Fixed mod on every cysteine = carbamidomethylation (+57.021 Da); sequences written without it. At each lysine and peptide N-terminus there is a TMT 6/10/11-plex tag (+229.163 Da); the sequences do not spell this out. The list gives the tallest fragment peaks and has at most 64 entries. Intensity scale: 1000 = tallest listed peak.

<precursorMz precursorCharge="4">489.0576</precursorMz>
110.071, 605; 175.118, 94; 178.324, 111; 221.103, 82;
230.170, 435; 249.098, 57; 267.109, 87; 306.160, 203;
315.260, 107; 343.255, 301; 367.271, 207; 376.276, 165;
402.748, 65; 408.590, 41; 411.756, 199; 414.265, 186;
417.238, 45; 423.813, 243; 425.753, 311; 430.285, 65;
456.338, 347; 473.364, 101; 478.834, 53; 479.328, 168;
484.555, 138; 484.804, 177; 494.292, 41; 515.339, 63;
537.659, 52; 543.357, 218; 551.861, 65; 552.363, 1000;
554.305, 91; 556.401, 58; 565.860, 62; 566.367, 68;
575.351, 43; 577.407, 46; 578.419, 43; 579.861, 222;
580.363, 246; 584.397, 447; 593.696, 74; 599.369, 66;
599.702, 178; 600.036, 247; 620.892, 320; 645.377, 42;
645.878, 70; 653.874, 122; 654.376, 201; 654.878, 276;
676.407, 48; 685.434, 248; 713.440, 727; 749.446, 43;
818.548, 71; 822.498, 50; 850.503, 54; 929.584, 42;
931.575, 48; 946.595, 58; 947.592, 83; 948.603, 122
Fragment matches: y1 +K = 376.276; y2 2+ +K = 367.271; y3 2+ +I = 423.813; y5 2+ +EQ = 552.363; y6 2+ +H = 620.892; y6 3+ = 414.265; y8 2+ +QE = 749.446; y9 3+ +L = 537.659; b1 +I = 343.255; b2 +L = 456.338; b3 +Q = 584.397; b4 +E = 713.440; b5 +H = 850.503; b5 2+ = 425.753; b7 2+ +EQ = 554.305; y4-NH3 2+ = 479.328; y5-H2O 2+ = 543.357; y7-H2O 2+ = 676.407; b5-NH3 2+ = 417.238; a1 = 315.260; a3 = 556.401; a5 = 822.498; parent-H2O 4+ = 484.555; parent-NH3 4+ = 484.804; int. EH-H2O = 249.098; int. EH = 267.109; immonium H = 110.071; whole tag = 230.170
Likeliest peptide: ILQEHEQIKK
Match confidence: 99%
PTMs: only the fixed ones | Calculated monoisotopic mass: 1952.2027 Da | Precursor mass error: -0.7 ppm | Bonds covered: 8 of 9 | Protein's organism: Homo sapiens | Measured neutral mass: 1952.201 Da | Order not fixed by the main ion series: E6-Q7

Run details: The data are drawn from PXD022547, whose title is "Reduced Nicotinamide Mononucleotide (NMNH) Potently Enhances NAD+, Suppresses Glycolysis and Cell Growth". The sample comes from Homo sapiens. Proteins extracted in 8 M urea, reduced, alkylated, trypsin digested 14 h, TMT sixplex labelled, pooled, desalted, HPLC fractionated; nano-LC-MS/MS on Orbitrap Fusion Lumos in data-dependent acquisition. Proteins were cut into peptides with trypsin. The peptide ions were fragmented by HCD; the mass spectrometer was Orbitrap Fusion Lumos.